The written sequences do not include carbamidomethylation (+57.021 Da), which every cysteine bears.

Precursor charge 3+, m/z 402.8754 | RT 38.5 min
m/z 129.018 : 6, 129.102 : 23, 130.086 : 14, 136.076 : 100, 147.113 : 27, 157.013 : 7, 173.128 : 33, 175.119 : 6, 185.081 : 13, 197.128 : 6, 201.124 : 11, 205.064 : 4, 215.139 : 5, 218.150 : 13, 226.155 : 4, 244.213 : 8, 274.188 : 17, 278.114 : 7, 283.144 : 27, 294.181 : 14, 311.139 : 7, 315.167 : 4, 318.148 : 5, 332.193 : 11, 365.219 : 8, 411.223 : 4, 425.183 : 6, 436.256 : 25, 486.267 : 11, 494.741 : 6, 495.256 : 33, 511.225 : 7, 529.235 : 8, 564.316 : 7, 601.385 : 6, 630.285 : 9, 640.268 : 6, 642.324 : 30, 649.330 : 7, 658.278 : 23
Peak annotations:
147.113  y1 +K
294.181  y2 +F
365.219  y3 +A
436.256  y4 +A
529.235  b4
658.278  b5 +E
129.102  y1-18
130.086  y1-17
511.225  b4-18
640.268  b5-18
630.285  a5
Leading candidate: ERENEIAAFK - almost certain
Mods: none
Error: +0.3 ppm
Matched intensity: 29%
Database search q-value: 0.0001
Species: Entamoeba histolytica
Stretches of unproven order: E1-N4

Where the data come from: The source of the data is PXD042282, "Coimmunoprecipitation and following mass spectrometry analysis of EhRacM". This sample is of Entamoeba histolytica HM-1:IMSS origin. Sample details: strain: HM-1:IMSS; material: trophozoites; genotype: HA-EhRacM overexpression; treatment: DSP crosslinking; medium: BIS medium; extract: anti-HA co-immunoprecipitation eluate. Protein cleavage by trypsin. Mass spectrometer used: Orbitrap Fusion Lumos.